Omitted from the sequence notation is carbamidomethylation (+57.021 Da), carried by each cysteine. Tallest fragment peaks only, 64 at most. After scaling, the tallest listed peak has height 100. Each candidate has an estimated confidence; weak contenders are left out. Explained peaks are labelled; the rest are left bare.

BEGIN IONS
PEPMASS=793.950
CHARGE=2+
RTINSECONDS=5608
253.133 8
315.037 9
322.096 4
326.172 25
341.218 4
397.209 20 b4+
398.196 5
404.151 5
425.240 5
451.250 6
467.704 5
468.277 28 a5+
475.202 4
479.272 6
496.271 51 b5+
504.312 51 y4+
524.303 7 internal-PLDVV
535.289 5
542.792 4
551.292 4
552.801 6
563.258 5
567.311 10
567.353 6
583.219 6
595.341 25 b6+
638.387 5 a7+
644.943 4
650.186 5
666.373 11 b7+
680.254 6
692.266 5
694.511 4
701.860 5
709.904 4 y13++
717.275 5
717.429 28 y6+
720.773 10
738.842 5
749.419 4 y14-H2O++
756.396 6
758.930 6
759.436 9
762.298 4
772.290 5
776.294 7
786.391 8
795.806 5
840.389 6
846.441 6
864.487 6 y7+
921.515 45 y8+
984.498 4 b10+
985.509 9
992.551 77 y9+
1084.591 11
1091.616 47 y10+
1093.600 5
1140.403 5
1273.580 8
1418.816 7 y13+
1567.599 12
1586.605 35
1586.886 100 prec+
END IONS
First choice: APLDVVAGFNVPLFK - 0.99
Mods: none
Formula: C77H119N17O19
Share of listed intensity explained: 62%
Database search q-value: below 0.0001
Taxon: Bos taurus
Order taken from the database: A1-P2, L3-D4, P12-K15

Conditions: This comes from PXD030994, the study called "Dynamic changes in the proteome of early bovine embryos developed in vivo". Taxon: Bos taurus. The study follows proteome changes across preimplantation development of bovine embryos produced in vivo in superovulated, inseminated donor cows. Pools of embryos at successive stages (8-12 cell, morula, compact morula, blastocyst in these runs) were compared by label-free spectral counting, with pairwise comparisons between consecutive stages. Embryo pools lysed, reduced, alkylated and Trypsin/LysC digested with PreOmics iST kit; one embryo-equivalent (~300 ng) on Aurora C18 nanoLC column, 120 min gradient, timsTOF Pro DDA-PASEF; spectral counting quantification. The protease used was trypsin. Instrument = timsTOF Pro.